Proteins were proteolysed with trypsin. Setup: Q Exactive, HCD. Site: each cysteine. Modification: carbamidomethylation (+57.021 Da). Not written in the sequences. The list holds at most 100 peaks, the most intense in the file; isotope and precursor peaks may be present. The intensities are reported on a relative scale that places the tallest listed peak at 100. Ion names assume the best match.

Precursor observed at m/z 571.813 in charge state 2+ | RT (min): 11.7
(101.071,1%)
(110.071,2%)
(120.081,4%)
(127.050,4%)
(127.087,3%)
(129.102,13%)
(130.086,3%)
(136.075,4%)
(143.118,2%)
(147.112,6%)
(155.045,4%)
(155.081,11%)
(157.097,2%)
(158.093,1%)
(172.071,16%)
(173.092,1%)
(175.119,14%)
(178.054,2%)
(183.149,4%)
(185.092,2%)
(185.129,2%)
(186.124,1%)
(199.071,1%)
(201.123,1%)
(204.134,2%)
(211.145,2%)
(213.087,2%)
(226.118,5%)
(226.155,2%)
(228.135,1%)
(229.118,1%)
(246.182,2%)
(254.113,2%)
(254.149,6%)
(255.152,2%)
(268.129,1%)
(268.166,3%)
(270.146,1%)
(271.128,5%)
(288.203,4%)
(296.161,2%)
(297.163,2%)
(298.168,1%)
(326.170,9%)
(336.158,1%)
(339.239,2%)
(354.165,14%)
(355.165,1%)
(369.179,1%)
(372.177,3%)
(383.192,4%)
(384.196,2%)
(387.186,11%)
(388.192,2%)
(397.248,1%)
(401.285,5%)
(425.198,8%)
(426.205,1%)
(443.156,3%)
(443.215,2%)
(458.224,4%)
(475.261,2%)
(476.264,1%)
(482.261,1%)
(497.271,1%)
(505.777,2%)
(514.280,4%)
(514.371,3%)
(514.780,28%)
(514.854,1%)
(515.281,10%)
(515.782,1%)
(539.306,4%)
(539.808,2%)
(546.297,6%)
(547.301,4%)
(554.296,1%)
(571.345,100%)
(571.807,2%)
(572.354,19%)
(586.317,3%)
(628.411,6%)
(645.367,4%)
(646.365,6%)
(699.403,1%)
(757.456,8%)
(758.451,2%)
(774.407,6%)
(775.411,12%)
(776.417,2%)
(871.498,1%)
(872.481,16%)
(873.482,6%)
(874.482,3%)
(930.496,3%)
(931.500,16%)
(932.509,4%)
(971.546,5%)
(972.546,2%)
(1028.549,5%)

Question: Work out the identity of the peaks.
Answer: 175.12 y1; 288.20 y2; 401.29 y3; 514.37 y4; 628.41 y5; 757.46 y6; 872.48 y7; 971.55 y8; 172.07 b2; 158.09 y1-NH3; 155.05 b2-NH3; 254.11 b3-NH3; 571.81 parent 2+; 873.48 y7 isotope; 874.48 y7 2nd isotope; 972.55 y8 isotope

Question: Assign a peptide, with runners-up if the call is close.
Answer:
1) GNVDENIILR - near certain, 99%

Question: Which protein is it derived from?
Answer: Guanine nucleotide-binding protein-like 3 homolog (gnl3, Q54KS4, Dictyostelium discoideum), residues 323 to 332.

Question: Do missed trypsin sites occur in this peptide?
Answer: Zero missed sites.

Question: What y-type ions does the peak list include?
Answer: y1, y2, y3, y4, y5, y6, y7 and y8.

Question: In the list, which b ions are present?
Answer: b2.